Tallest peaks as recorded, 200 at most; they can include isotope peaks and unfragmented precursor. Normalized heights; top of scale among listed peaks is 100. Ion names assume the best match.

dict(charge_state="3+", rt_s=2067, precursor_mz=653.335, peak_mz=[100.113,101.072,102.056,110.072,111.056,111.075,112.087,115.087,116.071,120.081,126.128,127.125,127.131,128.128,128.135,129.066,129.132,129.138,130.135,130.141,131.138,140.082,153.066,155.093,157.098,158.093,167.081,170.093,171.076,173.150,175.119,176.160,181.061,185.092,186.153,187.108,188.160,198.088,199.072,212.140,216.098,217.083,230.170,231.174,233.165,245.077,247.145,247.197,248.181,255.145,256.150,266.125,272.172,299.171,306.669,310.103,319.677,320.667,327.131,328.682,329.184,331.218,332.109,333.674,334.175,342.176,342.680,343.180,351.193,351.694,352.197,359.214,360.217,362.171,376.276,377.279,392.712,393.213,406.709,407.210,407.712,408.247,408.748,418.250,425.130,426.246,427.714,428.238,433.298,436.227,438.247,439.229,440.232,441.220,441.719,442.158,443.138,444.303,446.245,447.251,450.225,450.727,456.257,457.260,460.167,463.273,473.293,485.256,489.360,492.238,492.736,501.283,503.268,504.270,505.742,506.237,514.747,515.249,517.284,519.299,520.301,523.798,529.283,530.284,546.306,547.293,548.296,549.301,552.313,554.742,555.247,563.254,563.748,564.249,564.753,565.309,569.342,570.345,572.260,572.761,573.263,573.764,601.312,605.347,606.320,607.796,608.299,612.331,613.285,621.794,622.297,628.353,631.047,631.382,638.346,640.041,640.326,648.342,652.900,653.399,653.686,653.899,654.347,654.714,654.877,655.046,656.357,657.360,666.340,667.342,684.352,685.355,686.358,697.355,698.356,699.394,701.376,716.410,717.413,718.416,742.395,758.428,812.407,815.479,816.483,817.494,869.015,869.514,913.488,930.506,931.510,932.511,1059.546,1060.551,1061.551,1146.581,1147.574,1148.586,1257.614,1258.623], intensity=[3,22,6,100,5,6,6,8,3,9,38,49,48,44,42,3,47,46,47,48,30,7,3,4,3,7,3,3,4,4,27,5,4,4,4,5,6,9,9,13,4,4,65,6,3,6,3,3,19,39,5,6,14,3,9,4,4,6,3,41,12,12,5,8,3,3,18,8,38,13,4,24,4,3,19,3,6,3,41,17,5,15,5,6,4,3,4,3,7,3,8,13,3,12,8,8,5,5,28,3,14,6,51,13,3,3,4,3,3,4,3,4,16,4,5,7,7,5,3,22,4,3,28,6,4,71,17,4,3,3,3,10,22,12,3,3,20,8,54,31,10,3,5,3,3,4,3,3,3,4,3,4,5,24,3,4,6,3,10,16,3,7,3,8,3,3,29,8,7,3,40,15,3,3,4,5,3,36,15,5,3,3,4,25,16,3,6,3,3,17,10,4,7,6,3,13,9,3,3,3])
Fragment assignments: [(175.119, "y1 +R"), (272.172, "y2 +P"), (456.257, "y4 +PS"), (569.342, "y5 +L"), (716.410, "y6 +F"), (815.479, "y7 +V"), (408.247, "y7++"), (930.506, "y8 +D"), (1059.546, "y9 +E"), (1146.581, "y10 +S"), (359.214, "b1 +(+229.16)-E"), (446.245, "b2 +S"), (547.293, "b3 +T"), (684.352, "b4 +H"), (342.680, "b4++"), (812.407, "b5 +Q"), (406.709, "b5++"), (450.225, "b6++ +S"), (514.747, "b7++ +E"), (572.260, "b8++ +D"), (621.794, "b9++ +V"), (158.093, "y1-NH3"), (255.145, "y2-NH3"), (342.176, "y3-NH3"), (438.247, "y4-H2O"), (439.229, "y4-NH3"), (552.313, "y5-NH3"), (1257.614, "y11-NH3"), (428.238, "b2-H2O"), (529.283, "b3-H2O"), (666.340, "b4-H2O"), (333.674, "b4-H2O++"), (441.220, "b6-H2O++"), (505.742, "b7-H2O++"), (506.237, "b7-NH3++"), (563.254, "b8-H2O++"), (563.748, "b8-NH3++"), (613.285, "b9-NH3++"), (331.218, "a1"), (418.250, "a2"), (519.299, "a3"), (656.357, "a4"), (157.098, "int. PS-CO"), (167.081, "int. PS-H2O"), (185.092, "int. PS"), (198.088, "int. QS-H2O"), (199.072, "int. SE-H2O"), (216.098, "int. QS"), (217.083, "int. SE"), (245.077, "int. ED"), (247.145, "int. VF"), (266.125, "int. HQ"), (332.109, "int. SED"), (362.171, "int. DVF"), (460.167, "int. QSED"), (101.072, "imm(Q)"), (102.056, "imm(E)"), (110.072, "imm(H)"), (112.087, "imm(R-NH3)"), (120.081, "imm(F)"), (230.170, "tag ion"), (126.128, "tag reporter"), (127.125, "tag reporter"), (127.131, "tag reporter"), (128.128, "tag reporter"), (128.135, "tag reporter"), (129.132, "tag reporter"), (129.138, "tag reporter"), (130.135, "tag reporter"), (130.141, "tag reporter"), (131.138, "tag reporter"), (111.075, "imm(H) M+1"), (231.174, "tag ion M+1"), (256.150, "y2-NH3 M+1"), (334.175, "b4-H2O++ M+1"), (343.180, "b4++ M+1"), (360.217, "b1 M+1"), (407.210, "b5++ M+1"), (407.712, "b5++ M+2"), (408.748, "y7++ M+1"), (440.232, "y4-NH3 M+1"), (441.719, "b6-H2O++ M+1"), (447.251, "b2 M+1"), (450.727, "b6++ M+1"), (457.260, "y4 M+1"), (515.249, "b7++ M+1"), (520.301, "a3 M+1"), (530.284, "b3-H2O M+1"), (548.296, "b3 M+1"), (549.301, "b3 M+2"), (564.249, "b8-NH3++ M+1"), (564.753, "b8-NH3++ M+2"), (570.345, "y5 M+1"), (572.761, "b8++ M+1"), (573.263, "b8++ M+2"), (573.764, "b8++ M+3"), (622.297, "b9++ M+1"), (657.360, "a4 M+1"), (667.342, "b4-H2O M+1"), (685.355, "b4 M+1"), (686.358, "b4 M+2"), (717.413, "y6 M+1"), (718.416, "y6 M+2"), (816.483, "y7 M+1"), (817.494, "y7 M+2"), (931.510, "y8 M+1"), (932.511, "y8 M+2"), (1060.551, "y9 M+1"), (1061.551, "y9 M+2"), (1147.574, "y10 M+1"), (1148.586, "y10 M+2"), (1258.623, "y11-NH3 M+1")]
Proposed peptide: (+229.16)-ESTHQSEDVFLPSPR (very strong)
Theoretical neutral mass: 1956.9744 Da
Explained intensity: 77%
Neutral mass: 1956.983 Da
Residues whose order the peaks leave open: P12-S13

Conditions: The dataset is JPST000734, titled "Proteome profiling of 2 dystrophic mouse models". Source organism: Mus musculus. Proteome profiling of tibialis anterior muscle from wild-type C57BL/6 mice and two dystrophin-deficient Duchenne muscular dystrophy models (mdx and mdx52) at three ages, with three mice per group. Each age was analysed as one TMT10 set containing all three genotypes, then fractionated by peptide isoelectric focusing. Recorded for this sample: strain: C57BL/6 background; material: tibialis anterior muscle; health: mixed: healthy and Duchenne muscular dystrophy models; time: 16 weeks of age; multiplexed genotypes: wild type, mdx, mdx52 (3 mice each); fraction: IEF fraction 52. Proteolysis: trypsin. Precursors were fragmented using HCD; instrument: Q Exactive.